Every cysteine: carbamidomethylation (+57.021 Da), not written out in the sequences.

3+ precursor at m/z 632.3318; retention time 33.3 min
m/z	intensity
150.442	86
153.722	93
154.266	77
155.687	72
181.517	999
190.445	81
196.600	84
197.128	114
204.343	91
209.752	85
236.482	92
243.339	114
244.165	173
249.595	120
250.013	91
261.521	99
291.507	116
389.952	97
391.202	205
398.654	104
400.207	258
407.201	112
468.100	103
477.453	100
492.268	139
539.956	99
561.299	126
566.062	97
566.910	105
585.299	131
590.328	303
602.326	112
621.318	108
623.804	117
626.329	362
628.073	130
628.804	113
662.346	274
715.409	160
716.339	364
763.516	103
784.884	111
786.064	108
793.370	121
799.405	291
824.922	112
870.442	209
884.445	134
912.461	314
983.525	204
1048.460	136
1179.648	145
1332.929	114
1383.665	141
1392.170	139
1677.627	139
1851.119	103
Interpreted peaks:
- 716.34: b8+
- 626.33: parent-H2O+++
- 912.46: b10+
- 590.33: y11++
- 799.41: y7+
- 662.35: y6+
- 400.21: y7++
- 870.44: y8+
- 391.20: y7-H2O++
- 983.53: y9+
- 1179.65: y11+
- 492.27: y9++
- 585.30: b7+
- 561.30: y5+
- 407.20: b9++
ID: KGDGVGAMPVLAHTDTLGR
Certainty: 90%
Not ruled out: none close
Modified residues: none
Molecular formula: C80H135N25O26S
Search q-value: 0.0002
Source protein: Uncharacterized protein (CHLRE_04g215250v5, A0A2K3DTS5)
Location: 501-519
Protein's organism: Chlamydomonas reinhardtii
Stretches of unproven order: K1-A7, D15-R19

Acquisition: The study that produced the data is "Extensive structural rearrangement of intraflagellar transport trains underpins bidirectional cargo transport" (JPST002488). Sample: Chlamydomonas reinhardtii. Recorded for this sample: strain: CC-4422 (dhc1b-3, mt+); genotype: dhc1b-3 temperature-sensitive dynein-2 heavy chain mutant; material: cilia; treatment: 34 °C for 10 hours, in situ DSSO cross-linking; medium: Tris-acetate-phosphate (TAP); extract: DSSO cross-linked peptides, size exclusion chromatography fraction; fraction: SEC C4. The peptides result from digestion with trypsin. Instrument: Orbitrap Eclipse.